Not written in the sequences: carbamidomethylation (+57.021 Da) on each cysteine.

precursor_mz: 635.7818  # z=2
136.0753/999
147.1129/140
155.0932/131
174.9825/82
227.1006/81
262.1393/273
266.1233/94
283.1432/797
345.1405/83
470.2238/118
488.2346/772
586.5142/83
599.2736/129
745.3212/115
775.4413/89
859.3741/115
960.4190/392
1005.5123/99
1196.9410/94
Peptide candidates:
* FYTNEQPEDK [very high]
Modified residues: none; Chemical formula: C56H79N13O21; Calculated mass: 1269.5513 Da; Share of listed intensity explained: 86%; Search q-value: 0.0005; Neutral mass: 1269.549 Da; Order not fixed by the main ion series: F1-Y2, E5-Q6, P7-E8
Annotated peaks: 147.1129 is y1, 262.1393 is y2, 488.2346 is y4, 745.3212 is y6, 859.3741 is y7, 960.4190 is y8, 470.2238 is y4-H2O, 599.2736 is y5-NH3, 283.1432 is a2, 227.1006 is internal-PE, 345.1405 is internal-TNE, 136.0753 is immonium Y

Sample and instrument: Proteins were proteolysed with trypsin. Fragmentation: HCD.